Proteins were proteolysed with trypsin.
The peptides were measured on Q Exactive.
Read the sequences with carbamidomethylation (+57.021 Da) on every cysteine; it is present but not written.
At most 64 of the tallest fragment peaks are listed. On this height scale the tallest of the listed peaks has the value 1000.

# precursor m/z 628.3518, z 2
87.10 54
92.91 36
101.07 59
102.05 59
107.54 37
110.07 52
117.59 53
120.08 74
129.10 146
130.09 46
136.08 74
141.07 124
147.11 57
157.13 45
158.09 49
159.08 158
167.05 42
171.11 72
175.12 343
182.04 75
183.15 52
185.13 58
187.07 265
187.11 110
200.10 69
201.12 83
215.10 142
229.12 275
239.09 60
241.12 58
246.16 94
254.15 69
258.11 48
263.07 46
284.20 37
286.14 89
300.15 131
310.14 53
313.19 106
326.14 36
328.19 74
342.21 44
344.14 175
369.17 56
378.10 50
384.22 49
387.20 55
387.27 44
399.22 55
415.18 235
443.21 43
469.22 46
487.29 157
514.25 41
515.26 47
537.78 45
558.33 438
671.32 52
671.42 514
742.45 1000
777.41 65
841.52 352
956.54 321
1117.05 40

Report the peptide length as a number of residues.
The peptide has 12 residues.

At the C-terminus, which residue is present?
Arginine, written R.

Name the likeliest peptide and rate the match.
1. ADLDVALAQIAR 99%

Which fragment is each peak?
175.12 -> y1, 246.16 -> y2, 487.29 -> y4, 558.33 -> y5, 671.42 -> y6, 742.45 -> y7, 841.52 -> y8, 956.54 -> y9, 187.07 -> b2, 300.15 -> b3, 415.18 -> b4, 514.25 -> b5, 158.09 -> y1-NH3, 342.21 -> y3-NH3, 159.08 -> a2, 157.13 -> int AL-CO, 171.11 -> int VA, 185.13 -> int AL, 187.11 -> int DV-CO, 200.10 -> int AQ, 201.12 -> int DL-CO, 215.10 -> int DV, 229.12 -> int DL, 284.20 -> int VAL, 286.14 -> int DVA, 313.19 -> int LAQ, 328.19 -> int LDV, 344.14 -> int DLD, 384.22 -> int ALAQ, 399.22 -> int LDVA, 443.21 -> int DLDV, 101.07 -> Imm-Q

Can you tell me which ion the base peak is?
Assignment for m/z 742.45: y7, i.e. the last 7 residues (ALAQIAR), charge 1+.

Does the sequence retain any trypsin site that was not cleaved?
No.

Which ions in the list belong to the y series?
y1, y2, y4, y5, y6, y7, y8 and y9.